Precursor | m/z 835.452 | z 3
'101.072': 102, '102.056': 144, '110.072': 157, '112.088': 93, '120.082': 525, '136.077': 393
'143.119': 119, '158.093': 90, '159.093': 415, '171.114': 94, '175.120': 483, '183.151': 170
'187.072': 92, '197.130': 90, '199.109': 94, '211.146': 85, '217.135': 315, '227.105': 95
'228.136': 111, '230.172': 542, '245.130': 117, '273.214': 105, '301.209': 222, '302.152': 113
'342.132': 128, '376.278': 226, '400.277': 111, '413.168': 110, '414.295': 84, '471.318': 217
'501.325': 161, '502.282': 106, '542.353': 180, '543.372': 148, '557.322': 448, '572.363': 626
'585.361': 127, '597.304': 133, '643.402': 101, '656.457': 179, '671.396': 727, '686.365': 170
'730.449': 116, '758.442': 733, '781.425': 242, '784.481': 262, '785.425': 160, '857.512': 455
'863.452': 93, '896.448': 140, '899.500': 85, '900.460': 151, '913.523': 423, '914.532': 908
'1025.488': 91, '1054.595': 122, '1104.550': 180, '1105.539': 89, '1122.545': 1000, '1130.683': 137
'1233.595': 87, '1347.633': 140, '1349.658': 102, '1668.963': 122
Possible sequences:
* (tmt)-AVTAWVGLGANLPEDAIYASTR (confidence 0.99)
PTMs: a TMT 6/10/11-plex tag on the N-terminus
Elemental formula: C110[13C]4H179N28[15N]O34
Backbone bonds with an ion: 14 of 21
Protein match: DUF1254 domain-containing protein (H16_B1582, Q0K0V5)
Observed mass: 2503.334 Da
Order not shown by the fragments: L8-A10, N11-L12, A16-I17, Y18-T21
Fragment assignments: 175.120: y1; 597.304: y5; 781.425: y7; 896.448: y8; 1025.488: y9; 1122.545: y10; 1349.658: y12; 301.209: b1; 400.277: b2; 501.325: b3; 572.363: b4; 758.442: b5; 857.512: b6; 914.532: b7; 158.093: y1-NH3; 273.214: a1; 730.449: a5; 143.119: int(GL-CO); 171.114: int(GL); 183.151: int(LP-CO); 187.072: int(DA); 199.109: int(PE-CO); 211.146: int(LP); 227.105: int(PE); 228.136: int(NL); 342.132: int(PED); 413.168: int(PEDA); 102.056: immonium E; 112.088: immonium R-NH3; 136.077: immonium Y; 159.093: immonium W; 230.172: intact tag

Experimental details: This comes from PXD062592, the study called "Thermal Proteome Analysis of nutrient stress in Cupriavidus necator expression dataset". The sample originates from Cupriavidus necator H16. Conditions of this sample: strain: H16; material: cells. Peptides were generated by digestion with trypsin. Source instrument: Q Exactive. Peaks come from MaxQuant's processed lists, in which most multiply charged fragments are given as 1+.